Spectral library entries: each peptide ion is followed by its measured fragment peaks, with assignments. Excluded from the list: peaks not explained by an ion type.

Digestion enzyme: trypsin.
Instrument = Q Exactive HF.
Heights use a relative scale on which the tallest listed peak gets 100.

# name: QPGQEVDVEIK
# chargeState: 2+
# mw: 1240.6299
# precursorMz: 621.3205
129.103, int 100 = y1-H2O
130.087, int 24 = y1-NH3
147.113, int 33 = y1
208.109, int 10 = b2-H2O
209.092, int 17 = b2-NH3
226.119, int 11 = b2
260.199, int 20 = y2
283.140, int 16 = b3
371.231, int 11 = y3-H2O
488.307, int 13 = y4
523.213, int 11 = b5-NH3
603.345, int 15 = y5
702.400, int 11 = y6
736.319, int 16 = b7-H2O
964.430, int 15 = b9-H2O
P(correct): 99%